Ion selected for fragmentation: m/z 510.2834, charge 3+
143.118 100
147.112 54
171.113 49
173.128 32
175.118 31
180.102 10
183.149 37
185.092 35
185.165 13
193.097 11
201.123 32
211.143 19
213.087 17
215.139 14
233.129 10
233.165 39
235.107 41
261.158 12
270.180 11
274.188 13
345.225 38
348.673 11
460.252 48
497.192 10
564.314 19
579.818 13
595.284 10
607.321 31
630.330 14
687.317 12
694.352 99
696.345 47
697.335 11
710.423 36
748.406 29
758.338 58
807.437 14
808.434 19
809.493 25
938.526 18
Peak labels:
147.112 y1+
710.423 y6+
809.493 y7+
938.526 y8+
579.818 y10++
630.330 y11++
171.113 b2+
270.180 b3+
143.118 a2+
Interpretation: GIVTGYEVHVDLVK - 0.50 or GLVTGYEVHVDLVK - 0.50
The I/L forms fit the peaks equally well.
Neutral mass: 1527.828 Da

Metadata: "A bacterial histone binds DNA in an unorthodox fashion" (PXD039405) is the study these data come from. Sample details: organism: Bdellovibrio bacteriovorus; material: cells; extract: whole cell extract; method: Q Exactive, HCD, 120 min gradient. Cleaved with trypsin. Peptides were fragmented with HCD.